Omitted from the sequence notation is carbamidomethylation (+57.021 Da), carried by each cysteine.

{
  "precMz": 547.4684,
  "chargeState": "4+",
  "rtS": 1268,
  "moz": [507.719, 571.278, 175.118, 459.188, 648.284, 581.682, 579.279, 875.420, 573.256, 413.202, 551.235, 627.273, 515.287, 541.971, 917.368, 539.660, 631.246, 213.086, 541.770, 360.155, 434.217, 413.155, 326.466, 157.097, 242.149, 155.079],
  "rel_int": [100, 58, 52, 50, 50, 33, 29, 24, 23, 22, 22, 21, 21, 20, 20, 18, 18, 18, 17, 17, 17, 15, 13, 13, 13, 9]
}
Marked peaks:
175.118,y1
434.217,y3
571.278,y4
917.368,y7
459.188,y7++
507.719,y8++
551.235,y9++
648.284,b5
631.246,b5-NH3
213.086,PD internal
360.155,PDF internal
Match: CKPDFYCDSPGCEHCVR - probable, 90%
Modified residues: only the fixed ones | Molecular formula: C89H131N27O30S4 | Monoisotopic mass: 2185.8438 Da | Precursor error: +0.3 ppm | Matched intensity: 59% | Protein match: Tumor necrosis factor receptor superfamily member 6 (Fas, P25446) | Residues: 125-141 | Species: Mus musculus | Observed mass: 2185.844 Da

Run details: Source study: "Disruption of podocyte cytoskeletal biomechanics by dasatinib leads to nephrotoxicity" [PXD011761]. Species sampled: Mus musculus. Sample conditions: strain: conditionally immortalized mouse podocyte line; material: differentiated podocytes (cultured cells); treatment: dasatinib; dose: 2 µM; time: 1 h treatment; extract: phosphotyrosine immunoprecipitation, in-gel trypsin digest. Proteolytic enzyme: trypsin. The measurements were made on Q Exactive.